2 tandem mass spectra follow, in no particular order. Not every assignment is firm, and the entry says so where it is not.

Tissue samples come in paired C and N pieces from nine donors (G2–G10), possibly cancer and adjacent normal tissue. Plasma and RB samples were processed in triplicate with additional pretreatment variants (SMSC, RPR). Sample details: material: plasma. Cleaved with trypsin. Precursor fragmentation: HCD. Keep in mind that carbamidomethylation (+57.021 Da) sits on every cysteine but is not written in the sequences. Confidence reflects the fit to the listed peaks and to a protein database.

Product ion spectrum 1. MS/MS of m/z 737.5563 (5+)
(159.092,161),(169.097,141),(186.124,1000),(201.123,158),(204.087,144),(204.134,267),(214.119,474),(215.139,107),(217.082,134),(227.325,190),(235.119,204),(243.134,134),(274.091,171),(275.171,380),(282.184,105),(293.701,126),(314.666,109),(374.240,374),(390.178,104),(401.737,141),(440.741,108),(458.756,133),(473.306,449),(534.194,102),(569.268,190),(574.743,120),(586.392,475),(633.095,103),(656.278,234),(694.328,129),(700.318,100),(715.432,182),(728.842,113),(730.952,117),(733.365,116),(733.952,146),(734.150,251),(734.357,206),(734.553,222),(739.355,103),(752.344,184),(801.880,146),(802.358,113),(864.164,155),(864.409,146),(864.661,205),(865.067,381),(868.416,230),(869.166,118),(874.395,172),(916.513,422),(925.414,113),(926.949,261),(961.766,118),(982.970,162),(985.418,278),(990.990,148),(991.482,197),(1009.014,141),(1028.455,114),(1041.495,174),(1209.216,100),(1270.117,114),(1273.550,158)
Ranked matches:
#1 NVQFNYPHTSVTDVTQNNFHNYFGGSEIVVAGK (90%)
Molecular formula: C165H239N45O52
Error: +0.3 ppm
Backbone bonds with an ion: 14 of 32
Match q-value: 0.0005
Ions assigned: 186.12 is a2, 201.12 is internal-VT, 204.13 is y2, 214.12 is b2, 215.14 is internal-EI-CO, 217.08 is internal-TD, 235.12 is internal-PH, 243.13 is internal-EI, 275.17 is y3, 293.70 is y6++, 374.24 is y4, 390.18 is internal-QFN, 401.74 is y8++, 458.76 is y10++, 473.31 is y5, 586.39 is y6, 715.43 is y7, 733.95 is precursor-H2O^5, 734.15 is precursor-NH3^5, 734.36 is precursor-NH3^5 isotope, 734.55 is precursor-NH3^5 2nd isotope, 752.34 is b13++, 801.88 is b14++, 874.40 is b22+++, 916.51 is y10, 926.95 is y17++, 990.99 is y18++, 1041.50 is y19++

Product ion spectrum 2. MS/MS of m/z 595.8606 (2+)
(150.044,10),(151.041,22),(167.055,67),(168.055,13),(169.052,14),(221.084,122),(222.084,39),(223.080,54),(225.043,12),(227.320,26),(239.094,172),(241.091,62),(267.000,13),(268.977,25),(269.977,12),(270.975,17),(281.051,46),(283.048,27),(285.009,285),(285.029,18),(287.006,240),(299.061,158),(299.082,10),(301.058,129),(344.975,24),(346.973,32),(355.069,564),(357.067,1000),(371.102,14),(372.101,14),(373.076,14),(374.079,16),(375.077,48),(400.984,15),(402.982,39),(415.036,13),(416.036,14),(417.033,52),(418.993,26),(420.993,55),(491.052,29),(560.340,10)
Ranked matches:
#1 FIKELIKDGK (50%)
#2 another sequence or form (50%)
Ions assigned: 560.34 is y5